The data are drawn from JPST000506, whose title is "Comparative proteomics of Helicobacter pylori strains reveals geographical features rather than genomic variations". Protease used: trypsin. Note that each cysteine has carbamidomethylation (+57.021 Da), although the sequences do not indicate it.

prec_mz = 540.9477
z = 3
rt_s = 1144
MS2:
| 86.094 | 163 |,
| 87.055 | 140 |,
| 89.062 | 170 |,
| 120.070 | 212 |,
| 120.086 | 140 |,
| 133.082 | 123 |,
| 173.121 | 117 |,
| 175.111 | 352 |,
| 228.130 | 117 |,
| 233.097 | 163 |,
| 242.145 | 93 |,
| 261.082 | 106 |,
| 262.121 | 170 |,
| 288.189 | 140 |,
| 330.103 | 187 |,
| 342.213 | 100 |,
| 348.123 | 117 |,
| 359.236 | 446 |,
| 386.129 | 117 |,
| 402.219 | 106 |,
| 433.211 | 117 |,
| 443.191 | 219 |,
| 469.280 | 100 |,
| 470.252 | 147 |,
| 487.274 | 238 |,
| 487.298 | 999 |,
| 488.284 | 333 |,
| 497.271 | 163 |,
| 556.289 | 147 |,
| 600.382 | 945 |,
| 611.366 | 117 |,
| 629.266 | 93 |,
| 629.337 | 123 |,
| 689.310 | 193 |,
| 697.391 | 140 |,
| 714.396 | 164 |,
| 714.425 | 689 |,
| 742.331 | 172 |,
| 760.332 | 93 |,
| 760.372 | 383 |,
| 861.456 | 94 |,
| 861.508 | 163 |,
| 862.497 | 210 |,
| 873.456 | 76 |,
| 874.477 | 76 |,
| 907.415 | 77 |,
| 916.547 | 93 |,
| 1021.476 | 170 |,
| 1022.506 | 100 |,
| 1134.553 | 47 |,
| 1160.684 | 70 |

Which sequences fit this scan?
MESLLDAFNIQAIR
Posterior probability: 0.99

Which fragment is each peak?
L/I immonium = 86.094 | N immonium = 87.055 | a2 = 233.097 | y3-NH3 = 342.213 | b3 = 348.123 | y3 = 359.236 | b4-H2O = 443.191 | y4 = 487.298 | y13(3+) = 497.271 | b5-H2O = 556.289 | y5 = 600.382 | b6 = 689.310 | y6-NH3 = 697.391 | y6 = 714.425 | b7-H2O = 742.331 | y7 = 861.508 | b8 = 907.415 | b9 = 1021.476 | b10 = 1134.553